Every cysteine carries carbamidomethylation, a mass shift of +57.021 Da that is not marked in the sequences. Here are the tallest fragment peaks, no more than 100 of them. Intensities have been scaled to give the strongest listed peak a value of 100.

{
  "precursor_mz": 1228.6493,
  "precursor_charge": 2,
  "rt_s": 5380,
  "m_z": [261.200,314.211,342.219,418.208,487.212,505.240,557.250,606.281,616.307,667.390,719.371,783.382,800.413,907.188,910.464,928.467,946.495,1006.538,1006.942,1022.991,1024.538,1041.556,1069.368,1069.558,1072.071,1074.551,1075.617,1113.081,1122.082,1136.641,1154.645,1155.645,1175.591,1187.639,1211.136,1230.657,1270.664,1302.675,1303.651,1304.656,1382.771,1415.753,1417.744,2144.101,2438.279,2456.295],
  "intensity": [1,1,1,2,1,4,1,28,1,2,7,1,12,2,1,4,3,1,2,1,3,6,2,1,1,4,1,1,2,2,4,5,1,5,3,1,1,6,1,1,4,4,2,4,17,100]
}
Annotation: {"b3": 314.211, "y3": 418.208, "TQEQ internal": 487.212, "y4": 505.240, "y5": 606.281, "y6": 719.371, "b7-NH3": 783.382, "b7": 800.413, "b8-H2O": 910.464, "b8": 928.467, "y8": 946.495, "b9-NH3": 1024.538, "b9": 1041.556, "y18²⁺": 1072.071, "y9": 1074.551, "y19-NH3²⁺": 1113.081, "b10-H2O": 1136.641, "b10": 1154.645, "b10 isotope": 1155.645, "y10": 1187.639, "y11": 1302.675, "b12": 1382.771, "y12": 1415.753, "prec": 2456.295}
Call: TIVTQEQQILDLQNLITSNER
Conf.: confident, 99%
PTMs: none
Elemental formula: C104H178N30O38
Calculated mass: 2455.2918 Da
Mass error: -3.2 ppm
Bond coverage: 12 of 20
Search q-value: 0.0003
Neutral mass: 2455.284 Da

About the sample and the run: The proteins had been digested by trypsin. MS/MS acquired on timsTOF Pro.